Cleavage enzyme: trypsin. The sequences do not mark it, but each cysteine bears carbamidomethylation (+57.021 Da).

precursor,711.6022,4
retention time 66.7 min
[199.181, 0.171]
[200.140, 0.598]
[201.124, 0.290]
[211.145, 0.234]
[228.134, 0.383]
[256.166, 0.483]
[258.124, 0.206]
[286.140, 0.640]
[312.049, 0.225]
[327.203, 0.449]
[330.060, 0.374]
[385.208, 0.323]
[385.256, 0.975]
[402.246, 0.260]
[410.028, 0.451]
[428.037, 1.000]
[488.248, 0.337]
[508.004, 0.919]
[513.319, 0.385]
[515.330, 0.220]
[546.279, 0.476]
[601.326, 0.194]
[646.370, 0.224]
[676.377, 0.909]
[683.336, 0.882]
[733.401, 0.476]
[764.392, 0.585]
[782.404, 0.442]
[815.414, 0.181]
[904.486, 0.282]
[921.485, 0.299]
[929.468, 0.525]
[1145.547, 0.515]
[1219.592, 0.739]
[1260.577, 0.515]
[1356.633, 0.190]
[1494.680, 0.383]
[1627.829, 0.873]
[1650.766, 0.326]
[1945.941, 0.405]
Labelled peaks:
mz,ion
385.256,y3
676.377,y5
1219.592,y10
256.166,b3
327.203,b4
513.319,y4
488.248,int(VYQP)
904.486,y7
Hits:
#1 AALAWAESVTDIATSHAEDEVYQPLR: strong
Mods: none
Calculated mass: 2842.3774 Da
Precursor mass error: +0.8 ppm
Measured neutral mass: 2842.380 Da